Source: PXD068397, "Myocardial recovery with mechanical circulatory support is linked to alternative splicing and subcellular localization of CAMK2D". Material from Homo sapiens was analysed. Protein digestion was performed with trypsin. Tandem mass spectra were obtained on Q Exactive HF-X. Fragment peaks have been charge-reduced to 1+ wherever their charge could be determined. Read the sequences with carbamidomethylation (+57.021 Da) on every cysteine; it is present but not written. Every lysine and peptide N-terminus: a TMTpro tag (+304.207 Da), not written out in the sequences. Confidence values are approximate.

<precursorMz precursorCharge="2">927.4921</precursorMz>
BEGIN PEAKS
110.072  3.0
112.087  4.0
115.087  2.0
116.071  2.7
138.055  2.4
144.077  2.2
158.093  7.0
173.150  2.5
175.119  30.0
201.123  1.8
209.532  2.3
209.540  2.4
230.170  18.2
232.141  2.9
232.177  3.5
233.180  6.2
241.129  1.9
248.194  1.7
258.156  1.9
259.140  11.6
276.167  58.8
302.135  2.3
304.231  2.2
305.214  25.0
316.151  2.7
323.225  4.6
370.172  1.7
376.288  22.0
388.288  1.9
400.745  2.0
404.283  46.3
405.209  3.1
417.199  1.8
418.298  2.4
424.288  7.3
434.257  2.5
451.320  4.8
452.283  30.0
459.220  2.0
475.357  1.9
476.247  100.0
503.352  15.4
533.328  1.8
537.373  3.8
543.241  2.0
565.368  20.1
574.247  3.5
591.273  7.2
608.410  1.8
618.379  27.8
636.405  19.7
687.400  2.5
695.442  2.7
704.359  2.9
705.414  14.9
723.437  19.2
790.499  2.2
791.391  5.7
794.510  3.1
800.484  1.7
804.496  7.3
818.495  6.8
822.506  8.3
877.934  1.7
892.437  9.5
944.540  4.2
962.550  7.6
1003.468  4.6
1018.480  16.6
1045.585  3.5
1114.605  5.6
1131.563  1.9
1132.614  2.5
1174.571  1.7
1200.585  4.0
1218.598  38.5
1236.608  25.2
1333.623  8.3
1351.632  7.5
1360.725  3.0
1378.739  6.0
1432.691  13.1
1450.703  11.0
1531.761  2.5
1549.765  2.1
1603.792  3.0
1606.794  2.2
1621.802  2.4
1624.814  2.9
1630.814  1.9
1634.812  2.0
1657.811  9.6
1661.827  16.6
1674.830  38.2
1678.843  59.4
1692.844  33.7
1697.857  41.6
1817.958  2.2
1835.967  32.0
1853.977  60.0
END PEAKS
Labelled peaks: 175.119: y1 +R; 276.167: y2 +T; 1236.608: y10; 1351.632: y11 +D; 1450.703: y12 +V; 404.283: b1 +V; 503.352: b2 +V; 618.379: b3 +D; 158.093: y1-NH3; 258.156: y2-H2O; 259.140: y2-NH3; 1218.598: y10-H2O; 1333.623: y11-H2O; 1432.691: y12-H2O; 376.288: a1; 475.357: a2; 1853.977: precursor; 112.087: Imm-R-NH3; 305.214: cleaved tag
Best candidate: VVDDLNPM[Oxidation]LNFTR
Certainty: probable
Chemical formula: C75[13C]7H133N19[15N]2O25S
Bonds covered: 5 of 12
Protein: Helicase ARIP4 (RAD54L2, Q9Y4B4)
Protein positions: 888-900
Organism: Homo sapiens
Stretches of unproven order: D4-F11